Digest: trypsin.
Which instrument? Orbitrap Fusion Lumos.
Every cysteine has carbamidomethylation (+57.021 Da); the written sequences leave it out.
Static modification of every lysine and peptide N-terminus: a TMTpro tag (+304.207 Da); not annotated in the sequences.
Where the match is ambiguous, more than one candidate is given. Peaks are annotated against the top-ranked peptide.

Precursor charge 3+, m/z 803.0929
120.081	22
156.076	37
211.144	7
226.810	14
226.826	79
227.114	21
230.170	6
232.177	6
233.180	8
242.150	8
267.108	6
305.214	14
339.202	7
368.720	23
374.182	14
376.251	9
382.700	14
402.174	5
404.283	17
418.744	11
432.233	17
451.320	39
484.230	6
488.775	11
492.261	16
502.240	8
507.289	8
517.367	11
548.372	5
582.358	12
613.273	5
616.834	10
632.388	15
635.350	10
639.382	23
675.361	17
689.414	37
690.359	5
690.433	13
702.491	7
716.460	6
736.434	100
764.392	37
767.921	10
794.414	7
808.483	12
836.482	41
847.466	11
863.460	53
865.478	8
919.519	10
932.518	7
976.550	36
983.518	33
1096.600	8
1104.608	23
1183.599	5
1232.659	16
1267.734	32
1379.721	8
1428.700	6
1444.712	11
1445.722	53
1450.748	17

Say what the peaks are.
451.320,y1 +K
582.358,y2 +M
639.382,y3 +G
736.434,y4 +P
368.720,y4++
865.478,y5 +E
1183.599,y9
404.283,b1 +V
517.367,b2 +I
632.388,b3 +N[+0.9840]
689.414,b4 +G
836.482,b5 +F
983.518,b6 +M[+15.9949]
1096.600,b7 +I
847.466,y5-H2O
919.519,b6-CH4SO
808.483,a5
120.081,imm F
305.214,intact tag

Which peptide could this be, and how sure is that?
VIN[+0.9840]GFM[+15.9949]IQGGGFEPGMK
Assignment confidence: secure, 99%

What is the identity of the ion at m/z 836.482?
Assignment for m/z 836.482: b5, i.e. the first 5 residues (VINGF), charge 1+.

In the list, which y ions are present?
y1, y2, y3, y4, y5 and y9.

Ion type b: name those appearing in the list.
b1, b2, b3, b4, b5, b6 and b7.

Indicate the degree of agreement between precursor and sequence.
Computed m/z 803.0930, giving -0.2 ppm error.